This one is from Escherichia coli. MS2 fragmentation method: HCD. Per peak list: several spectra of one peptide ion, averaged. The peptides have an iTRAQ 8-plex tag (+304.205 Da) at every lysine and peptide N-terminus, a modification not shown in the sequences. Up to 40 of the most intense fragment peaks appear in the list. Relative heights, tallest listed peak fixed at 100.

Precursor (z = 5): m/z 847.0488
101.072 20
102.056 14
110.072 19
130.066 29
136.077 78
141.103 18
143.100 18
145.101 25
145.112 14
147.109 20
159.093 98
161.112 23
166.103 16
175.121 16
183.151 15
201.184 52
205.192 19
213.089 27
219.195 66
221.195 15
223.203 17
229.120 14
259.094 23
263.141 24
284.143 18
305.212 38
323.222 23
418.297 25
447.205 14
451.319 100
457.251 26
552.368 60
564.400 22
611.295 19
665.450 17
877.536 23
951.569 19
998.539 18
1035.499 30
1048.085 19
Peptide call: LMAEN[Deamidated]GNWLVEVKPWYVVGNTDDNPDITK (leaning, 70%); LMAENGN[Deamidated]WLVEVKPWYVVGNTDDNPDITK (doubtful, 15%)
Localization is not certain.
Protein: Phospholipase A1 (pldA, P0A921)
Annotated peaks for the leading candidate: 451.319: y1, 159.093: W immonium, 136.077: Y immonium, 552.368: y2, 305.212: cleaved tag, 1035.499: b7, 418.297: b1, 877.536: y5, 665.450: y3, 447.205: int(PWY), 102.056: E immonium